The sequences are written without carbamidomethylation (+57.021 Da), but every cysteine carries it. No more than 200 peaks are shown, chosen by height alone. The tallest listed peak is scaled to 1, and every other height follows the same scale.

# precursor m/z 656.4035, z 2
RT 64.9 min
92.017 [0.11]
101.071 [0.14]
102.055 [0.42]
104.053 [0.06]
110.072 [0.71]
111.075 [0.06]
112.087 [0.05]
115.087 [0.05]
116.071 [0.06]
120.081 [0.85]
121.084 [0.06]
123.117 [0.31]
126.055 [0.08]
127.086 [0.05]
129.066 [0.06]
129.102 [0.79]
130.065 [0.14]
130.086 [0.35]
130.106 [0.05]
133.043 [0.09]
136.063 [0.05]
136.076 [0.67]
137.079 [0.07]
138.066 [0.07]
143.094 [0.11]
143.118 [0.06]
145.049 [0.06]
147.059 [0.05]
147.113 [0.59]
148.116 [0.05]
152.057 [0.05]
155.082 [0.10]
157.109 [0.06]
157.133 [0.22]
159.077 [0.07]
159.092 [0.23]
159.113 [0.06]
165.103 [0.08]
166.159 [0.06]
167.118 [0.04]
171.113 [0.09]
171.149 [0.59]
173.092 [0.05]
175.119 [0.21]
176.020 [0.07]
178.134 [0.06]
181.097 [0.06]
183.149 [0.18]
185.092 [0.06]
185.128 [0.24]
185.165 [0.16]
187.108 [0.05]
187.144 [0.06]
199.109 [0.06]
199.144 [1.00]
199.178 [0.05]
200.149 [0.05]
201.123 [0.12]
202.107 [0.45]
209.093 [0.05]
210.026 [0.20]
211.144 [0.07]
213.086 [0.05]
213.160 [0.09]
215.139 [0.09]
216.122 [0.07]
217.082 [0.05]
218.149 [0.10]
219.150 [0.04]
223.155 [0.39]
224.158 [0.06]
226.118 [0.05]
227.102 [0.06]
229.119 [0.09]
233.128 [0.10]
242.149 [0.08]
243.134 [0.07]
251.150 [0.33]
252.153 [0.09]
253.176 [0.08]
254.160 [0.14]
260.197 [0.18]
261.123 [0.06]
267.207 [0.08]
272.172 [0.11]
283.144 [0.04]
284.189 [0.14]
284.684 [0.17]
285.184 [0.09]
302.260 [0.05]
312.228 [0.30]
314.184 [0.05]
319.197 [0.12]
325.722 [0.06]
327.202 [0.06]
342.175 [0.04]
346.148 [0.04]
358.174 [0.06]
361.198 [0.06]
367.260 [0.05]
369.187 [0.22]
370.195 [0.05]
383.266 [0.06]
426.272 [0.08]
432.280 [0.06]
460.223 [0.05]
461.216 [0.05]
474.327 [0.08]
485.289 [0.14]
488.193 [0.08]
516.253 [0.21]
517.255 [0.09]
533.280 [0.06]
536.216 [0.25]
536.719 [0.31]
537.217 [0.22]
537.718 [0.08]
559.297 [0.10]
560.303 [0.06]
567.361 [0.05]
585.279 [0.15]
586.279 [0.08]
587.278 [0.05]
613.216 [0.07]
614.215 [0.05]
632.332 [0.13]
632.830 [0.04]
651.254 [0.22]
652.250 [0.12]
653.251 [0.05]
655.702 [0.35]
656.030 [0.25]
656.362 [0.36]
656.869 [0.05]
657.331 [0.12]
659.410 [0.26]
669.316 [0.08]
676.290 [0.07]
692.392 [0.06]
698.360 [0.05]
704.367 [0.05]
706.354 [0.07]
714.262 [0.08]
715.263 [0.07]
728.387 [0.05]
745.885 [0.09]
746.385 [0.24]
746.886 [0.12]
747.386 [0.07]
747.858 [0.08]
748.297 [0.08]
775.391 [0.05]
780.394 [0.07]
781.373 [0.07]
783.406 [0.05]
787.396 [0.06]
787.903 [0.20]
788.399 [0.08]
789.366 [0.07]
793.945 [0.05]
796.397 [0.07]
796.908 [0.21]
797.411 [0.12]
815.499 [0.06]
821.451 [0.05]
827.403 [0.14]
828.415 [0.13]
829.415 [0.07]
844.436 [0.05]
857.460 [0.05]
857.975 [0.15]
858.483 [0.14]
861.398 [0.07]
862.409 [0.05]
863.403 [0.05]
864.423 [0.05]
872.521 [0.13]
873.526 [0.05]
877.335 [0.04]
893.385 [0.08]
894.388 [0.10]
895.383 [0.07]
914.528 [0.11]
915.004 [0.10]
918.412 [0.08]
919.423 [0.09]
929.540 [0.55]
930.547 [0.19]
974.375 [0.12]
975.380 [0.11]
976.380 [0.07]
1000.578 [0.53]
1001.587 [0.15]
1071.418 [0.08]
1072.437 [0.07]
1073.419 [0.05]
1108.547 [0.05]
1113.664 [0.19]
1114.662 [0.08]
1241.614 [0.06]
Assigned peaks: 129.102: y1-18; 130.086: y1-17; 130.106: y1-18 isotope; 147.113: y1; 148.116: y1 isotope; 171.149: a2; 199.144: b2; 200.149: b2 isotope; 201.123: y2-17; 218.149: y2; 242.149: int IAG; 312.228: b3; 319.197: y3; 327.202: int VGGL; 383.266: b4; 432.280: y4; 659.410: y7; 815.499: y9; 872.521: y10; 873.526: y10 isotope; 929.540: y11; 930.547: y11 isotope; 1000.578: y12; 1001.587: y12 isotope; 1113.664: y13; 1114.662: y13 isotope
Assignment: VVIAGGGVGGLLTAK
Assignment confidence: very strong, 99%
Lower-ranked matches: -
PTMs: none
Molecular formula: C59H106N16O17
Monoisotopic mass: 1310.7922 Da
Precursor error: +0.2 ppm
Bond coverage: 10 of 14
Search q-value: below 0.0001
Protein's organism: Ectocarpus siliculosus
Observed mass: 1310.792 Da

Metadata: Sample species: Ectocarpus siliculosus. Experimental condition: strain: Ec32; material: histones from isolated nuclei; extract: acid-extracted histones, SDS-PAGE gel band, protease digest. Proteins were cut into peptides with trypsin. Recorded with HCD fragmentation (instrument: Q Exactive HF-X).